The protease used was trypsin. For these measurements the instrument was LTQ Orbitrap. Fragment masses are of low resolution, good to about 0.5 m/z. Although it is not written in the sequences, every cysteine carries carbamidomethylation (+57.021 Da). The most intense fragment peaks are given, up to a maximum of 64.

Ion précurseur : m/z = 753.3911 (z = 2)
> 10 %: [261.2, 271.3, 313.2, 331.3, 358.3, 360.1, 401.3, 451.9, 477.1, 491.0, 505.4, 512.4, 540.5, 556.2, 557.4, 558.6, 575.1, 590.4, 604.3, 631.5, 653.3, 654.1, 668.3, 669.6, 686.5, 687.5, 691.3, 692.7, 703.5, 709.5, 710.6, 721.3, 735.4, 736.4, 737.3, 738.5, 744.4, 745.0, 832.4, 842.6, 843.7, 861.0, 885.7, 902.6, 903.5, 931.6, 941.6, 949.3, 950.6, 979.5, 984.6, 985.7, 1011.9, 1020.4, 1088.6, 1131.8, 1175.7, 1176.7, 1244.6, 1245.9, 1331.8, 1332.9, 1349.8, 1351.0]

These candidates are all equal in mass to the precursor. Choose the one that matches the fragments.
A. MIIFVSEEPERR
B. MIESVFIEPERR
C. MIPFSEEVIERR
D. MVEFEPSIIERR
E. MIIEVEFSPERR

A, that is, MIIFVSEEPERR. Matched b and y ions stand at 14 for A, 8 for B, 6 for C, 6 for D and 9 for E.

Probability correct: 0.99
What each peak is:
y2-18: 313.2
y2: 331.3
b3: 358.3
y7^2+: 451.9
b4: 505.4
y4: 557.4
y4 13C: 558.6
y9^2+: 575.1
b5: 604.3
y10^2+: 631.5
y5: 686.5
y5 13C: 687.5
b6: 691.3
parent-18^2+: 744.4
y7: 902.6
y7 13C: 903.5
b8-18: 931.6
b10: 1175.7
b11: 1331.8
b11 13C: 1332.9